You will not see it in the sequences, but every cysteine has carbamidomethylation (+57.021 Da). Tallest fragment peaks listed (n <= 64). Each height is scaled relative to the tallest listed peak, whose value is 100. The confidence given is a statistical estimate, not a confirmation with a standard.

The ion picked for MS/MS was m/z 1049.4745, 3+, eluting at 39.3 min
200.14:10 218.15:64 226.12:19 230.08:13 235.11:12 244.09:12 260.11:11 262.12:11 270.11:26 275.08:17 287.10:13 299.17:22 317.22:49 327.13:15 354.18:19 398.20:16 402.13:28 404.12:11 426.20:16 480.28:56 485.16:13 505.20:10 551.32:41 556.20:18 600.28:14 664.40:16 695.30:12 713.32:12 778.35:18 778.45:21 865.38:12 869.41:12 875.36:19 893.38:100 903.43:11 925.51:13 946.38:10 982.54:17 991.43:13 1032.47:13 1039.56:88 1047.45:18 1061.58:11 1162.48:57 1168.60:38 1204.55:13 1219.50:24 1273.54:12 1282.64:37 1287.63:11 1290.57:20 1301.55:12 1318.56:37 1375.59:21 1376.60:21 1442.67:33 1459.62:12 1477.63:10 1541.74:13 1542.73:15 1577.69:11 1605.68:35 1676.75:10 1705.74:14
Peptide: N(deam)GGGDTAYRPGDGVGTEVCNEGGFNLAYVAK - very high, 98%
Molecular formula: C133H200N38O49S
Calculated mass: 3145.4047 Da
Error: -1.0 ppm
Protein: Carbohydrate binding module family 6 protein (Fjoh_3324, A5FEN6)
Location: 684-714
Organism: Flavobacterium johnsoniae
Precursor neutral mass: 3145.402 Da
Peaks accounted for: y2-H2O = 200.14, y2 = 218.15, b3 = 230.08, int. AY = 235.11, int. NE = 244.09, int. VC = 260.11, int. FN = 262.12, int. PGD = 270.11, int. CN = 275.08, b4 = 287.10, int. NLA = 299.17, y3 = 317.22, int. PGDG = 327.13, b5 = 402.13, int. CNE = 404.12, int. PGDGV = 426.20, y4 = 480.28, b6-H2O = 485.16, y5 = 551.32, b7-H2O = 556.20, y6 = 664.40, y7 = 778.45, a9 = 865.38, b9 = 893.38, y8 = 925.51, y9 = 982.54, y10 = 1039.56, b11 = 1047.45, b12 = 1162.48, y11 = 1168.60, b13 = 1219.50, y12 = 1282.64, a14 = 1290.57, b14 = 1318.56, b15 = 1375.59, b15 isotope = 1376.60, y13 = 1442.67, y14 = 1541.74, a17 = 1577.69, b17 = 1605.68

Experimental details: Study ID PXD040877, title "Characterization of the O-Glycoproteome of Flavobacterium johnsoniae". Species of origin: Flavobacterium johnsoniae UW101. Sample conditions: strain: UW101; extract: SDS-PAGE gel bands, trypsin digest. Digestion protease: trypsin. Tandem mass spectra were obtained on Orbitrap Fusion Lumos.